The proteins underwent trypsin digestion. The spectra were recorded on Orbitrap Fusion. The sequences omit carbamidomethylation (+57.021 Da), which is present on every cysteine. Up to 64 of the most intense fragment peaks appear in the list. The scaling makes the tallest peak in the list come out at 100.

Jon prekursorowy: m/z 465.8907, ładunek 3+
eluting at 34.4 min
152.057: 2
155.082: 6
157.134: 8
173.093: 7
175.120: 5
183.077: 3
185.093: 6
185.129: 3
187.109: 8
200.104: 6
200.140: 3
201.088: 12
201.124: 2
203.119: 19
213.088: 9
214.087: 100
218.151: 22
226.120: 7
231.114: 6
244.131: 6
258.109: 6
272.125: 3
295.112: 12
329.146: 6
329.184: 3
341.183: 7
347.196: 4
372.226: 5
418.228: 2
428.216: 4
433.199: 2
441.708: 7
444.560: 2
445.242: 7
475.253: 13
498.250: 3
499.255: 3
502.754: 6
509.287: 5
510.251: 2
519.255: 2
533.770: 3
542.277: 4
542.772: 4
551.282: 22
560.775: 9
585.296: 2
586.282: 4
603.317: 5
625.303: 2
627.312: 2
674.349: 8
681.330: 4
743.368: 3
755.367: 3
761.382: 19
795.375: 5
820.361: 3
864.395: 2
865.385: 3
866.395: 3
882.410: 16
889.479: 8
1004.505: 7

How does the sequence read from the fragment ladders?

The precursor m/z of 465.8907 at charge 3+ translates to a neutral mass of 1394.650 Da.

The y-ion series, read from the C-terminus, with a start of 19.018 (water plus a proton):
y2 218.151: +199.133 = possibly A + K (order not shown)
y3 347.196: +129.045 = E
y4 418.228: +71.032 = A
y5 475.253: +57.025 = G
y6 603.317: +128.064 = Q
y7 674.349: +71.032 = A
y8 761.382: +87.033 = S
y9 889.479: +128.097 = K
y10 1004.505: +115.026 = D
Subtracting the last y ion from MH+: 391.15 = residues not identified by this step

Putting the steps together: <gap 391.15>DKSAQGAE<gap 199.133>. This is not a full sequence.

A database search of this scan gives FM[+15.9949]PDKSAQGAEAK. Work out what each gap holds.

391.15: FM[+15.9949]P, 391.157 by calculation
199.133: AK, 199.132 by calculation
The peptide's calculated mass is 1394.650 Da.

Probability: 99%
Labelled peaks: 218.151 y2, 347.196 y3, 418.228 y4, 475.253 y5, 603.317 y6, 674.349 y7, 761.382 y8, 889.479 y9, 445.242 y9 2+, 1004.505 y10, 502.754 y10 2+, 551.282 y11 2+, 295.112 b2, 200.140 y2-H2O, 201.124 y2-NH3, 329.184 y3-H2O, 585.296 y6-H2O, 586.282 y6-NH3, 743.368 y8-H2O, 542.277 y11-H2O 2+, 542.772 y11-NH3 2+, 231.114 b2-CH4SO, 444.560 precursor-CH4SO 3+, 258.109 internal-GAE, 272.125 internal-AEA, 329.146 internal-GAEA, 341.183 internal-PDK, 428.216 internal-PDKS, 499.255 internal-PDKSA, 627.312 internal-PDKSAQ